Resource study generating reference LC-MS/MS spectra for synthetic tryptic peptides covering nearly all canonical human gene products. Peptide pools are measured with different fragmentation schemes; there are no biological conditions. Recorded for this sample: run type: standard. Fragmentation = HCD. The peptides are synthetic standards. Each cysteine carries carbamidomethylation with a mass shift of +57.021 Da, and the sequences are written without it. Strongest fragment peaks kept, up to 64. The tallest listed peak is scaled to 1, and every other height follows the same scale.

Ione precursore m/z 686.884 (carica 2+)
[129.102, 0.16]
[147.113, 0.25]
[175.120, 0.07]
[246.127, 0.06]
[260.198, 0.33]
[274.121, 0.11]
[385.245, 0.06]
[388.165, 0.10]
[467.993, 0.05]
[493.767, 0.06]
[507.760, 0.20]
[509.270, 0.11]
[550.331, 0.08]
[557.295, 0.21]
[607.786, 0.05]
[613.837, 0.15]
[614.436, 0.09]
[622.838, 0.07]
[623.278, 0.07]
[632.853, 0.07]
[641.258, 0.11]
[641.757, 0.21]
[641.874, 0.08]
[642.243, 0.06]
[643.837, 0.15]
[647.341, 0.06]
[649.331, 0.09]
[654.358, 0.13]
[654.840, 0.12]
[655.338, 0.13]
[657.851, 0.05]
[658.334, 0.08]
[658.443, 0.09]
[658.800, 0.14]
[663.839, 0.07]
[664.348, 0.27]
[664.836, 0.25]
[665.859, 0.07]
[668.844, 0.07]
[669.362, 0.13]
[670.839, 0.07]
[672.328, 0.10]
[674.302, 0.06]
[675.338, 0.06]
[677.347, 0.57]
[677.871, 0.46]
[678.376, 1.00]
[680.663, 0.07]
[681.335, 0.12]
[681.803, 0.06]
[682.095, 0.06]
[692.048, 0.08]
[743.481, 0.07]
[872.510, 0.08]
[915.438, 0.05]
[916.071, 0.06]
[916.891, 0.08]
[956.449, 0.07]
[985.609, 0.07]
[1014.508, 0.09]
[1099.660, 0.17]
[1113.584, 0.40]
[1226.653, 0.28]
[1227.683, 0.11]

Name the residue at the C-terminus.
K, lysine.

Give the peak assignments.
mz,ion
147.113,y1 +K
260.198,y2 +L
614.436,y5 +RVV
743.481,y6 +E
872.510,y7 +E
985.609,y8 +L
1099.660,y9 +N
550.331,y9++
274.121,b2 +CL
388.165,b3 +N
915.438,b7
1014.508,b8 +V
507.760,b8++
1113.584,b9 +V
557.295,b9++
1226.653,b10 +L
613.837,b10++
129.102,y1-H2O
246.127,a2
677.871,precursor-H2O++
678.376,precursor-NH3++

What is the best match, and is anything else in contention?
{"CLNLEERVVLK": 0.99}